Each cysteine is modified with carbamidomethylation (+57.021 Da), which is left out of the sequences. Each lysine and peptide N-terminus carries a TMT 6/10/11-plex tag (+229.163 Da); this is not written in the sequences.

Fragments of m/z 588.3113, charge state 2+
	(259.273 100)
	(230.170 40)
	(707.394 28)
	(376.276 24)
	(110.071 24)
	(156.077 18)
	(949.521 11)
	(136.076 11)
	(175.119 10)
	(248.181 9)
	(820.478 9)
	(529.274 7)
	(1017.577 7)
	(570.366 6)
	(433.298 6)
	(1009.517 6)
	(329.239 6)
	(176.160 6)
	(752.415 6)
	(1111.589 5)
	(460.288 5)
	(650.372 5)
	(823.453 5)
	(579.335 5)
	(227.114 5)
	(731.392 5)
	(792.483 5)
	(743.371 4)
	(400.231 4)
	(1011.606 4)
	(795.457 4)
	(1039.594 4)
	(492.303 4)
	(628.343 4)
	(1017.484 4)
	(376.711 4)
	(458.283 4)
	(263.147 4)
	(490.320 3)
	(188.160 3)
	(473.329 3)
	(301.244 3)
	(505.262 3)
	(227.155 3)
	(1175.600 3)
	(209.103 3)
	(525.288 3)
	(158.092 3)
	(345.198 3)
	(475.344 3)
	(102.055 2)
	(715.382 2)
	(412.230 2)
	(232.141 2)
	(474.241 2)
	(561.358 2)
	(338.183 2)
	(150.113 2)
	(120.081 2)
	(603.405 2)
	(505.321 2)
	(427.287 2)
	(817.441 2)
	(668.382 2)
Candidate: VYSAGIEAH
Chance of being right: 90%
Mods: only the fixed ones
Theoretical neutral mass: 1174.6185 Da
Intensity explained: 37%
Cleavages seen: 8 of 8
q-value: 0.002
Stretches of unproven order: none
Interpreted peaks: 102.055 is imm(E) | 110.071 is imm(H) | 136.076 is imm(Y) | 156.077 is y1+ | 209.103 is y2-H2O+ | 227.114 is y2+ | 230.170 is tag ion | 301.244 is a1+ | 329.239 is b1+ | 492.303 is b2+ | 579.335 is b3+ | 650.372 is b4+ | 707.394 is b5+ | 792.483 is a6+ | 820.478 is b6+ | 949.521 is b7+

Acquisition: Sample species: Bacillus subtilis PY79. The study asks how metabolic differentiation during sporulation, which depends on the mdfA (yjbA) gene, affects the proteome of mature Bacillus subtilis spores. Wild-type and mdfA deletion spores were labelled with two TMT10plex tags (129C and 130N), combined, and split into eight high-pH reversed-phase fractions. Peptides were produced with trypsin as the protease. Acquisition was done on Orbitrap Fusion.